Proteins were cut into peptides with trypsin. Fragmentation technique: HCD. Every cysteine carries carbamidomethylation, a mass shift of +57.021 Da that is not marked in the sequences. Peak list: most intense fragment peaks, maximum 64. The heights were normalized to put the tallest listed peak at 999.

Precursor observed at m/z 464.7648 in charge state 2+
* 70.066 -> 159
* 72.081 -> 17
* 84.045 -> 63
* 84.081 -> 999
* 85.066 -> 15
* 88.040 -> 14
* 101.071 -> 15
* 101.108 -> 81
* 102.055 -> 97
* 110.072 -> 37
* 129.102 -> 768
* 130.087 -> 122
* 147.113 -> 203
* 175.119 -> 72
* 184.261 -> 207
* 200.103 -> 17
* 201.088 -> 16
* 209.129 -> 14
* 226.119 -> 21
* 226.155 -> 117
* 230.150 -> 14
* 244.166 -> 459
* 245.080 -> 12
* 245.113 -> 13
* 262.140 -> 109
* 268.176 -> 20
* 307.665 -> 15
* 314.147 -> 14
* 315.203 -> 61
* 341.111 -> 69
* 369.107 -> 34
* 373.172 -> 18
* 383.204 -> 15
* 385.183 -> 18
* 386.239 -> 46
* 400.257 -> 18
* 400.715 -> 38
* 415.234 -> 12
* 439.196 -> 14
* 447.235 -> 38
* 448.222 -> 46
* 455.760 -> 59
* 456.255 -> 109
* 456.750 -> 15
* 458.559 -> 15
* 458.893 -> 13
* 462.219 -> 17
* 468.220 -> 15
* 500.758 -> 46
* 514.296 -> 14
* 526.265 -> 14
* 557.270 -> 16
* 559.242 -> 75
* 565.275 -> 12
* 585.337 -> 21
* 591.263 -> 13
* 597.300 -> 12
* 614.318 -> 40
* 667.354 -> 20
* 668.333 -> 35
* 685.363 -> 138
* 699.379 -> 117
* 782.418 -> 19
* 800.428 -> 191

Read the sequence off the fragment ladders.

The precursor m/z of 464.7648 at charge 2+ translates to a neutral mass of 927.515 Da.

y-ion ladder, read starting at the C-terminus, from H2O plus a proton (19.018):
y1 147.113: +128.095 = K
y2 244.166: +97.053 = P
y3 315.203: +71.037 = A
y4 386.239: +71.036 = A
y5 514.296: +128.057 = Q
y6 585.337: +71.041 = A
y7 699.379: +114.042 = N
y8 800.428: +101.049 = T
Subtract the last y ion from the whole peptide (MH+): 128.09 = K

Stepping through the b ions from the N-terminus, beginning from a proton (1.007):
b2 230.150: +229.143 = a gap that fits K + T (order open)
b4 415.234: +185.084 = a gap that fits A + N, or G + Q (order open)
b6 614.318: +199.084 = a gap that fits A + Q (order open)
b7 685.363: +71.045 = A
b8 782.418: +97.055 = P
Last b ion to MH+ minus water: 128.09 = K

Record: peptide KTNAQAAPK, matched; mass 927.514 Da, calculated.

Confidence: almost certain, 99%
Marked peaks: 147.113 = y1 | 244.166 = y2 | 315.203 = y3 | 386.239 = y4 | 514.296 = y5 | 585.337 = y6 | 699.379 = y7 | 800.428 = y8 | 400.715 = y8(2+) | 230.150 = b2 | 415.234 = b4 | 614.318 = b6 | 307.665 = b6(2+) | 685.363 = b7 | 782.418 = b8 | 129.102 = y1-H2O | 130.087 = y1-NH3 | 226.155 = y2-H2O | 526.265 = b5-NH3 | 597.300 = b6-NH3 | 667.354 = b7-H2O | 668.333 = b7-NH3 | 383.204 = b8-NH3(2+) | 101.108 = a1 | 455.760 = precursor-H2O(2+) | 456.255 = precursor-NH3(2+) | 314.147 = int. NAQ | 385.183 = int. NAQA | 70.066 = P immonium | 84.045 = Q-NH3 immonium | 84.081 = K-NH3 immonium | 101.071 = Q immonium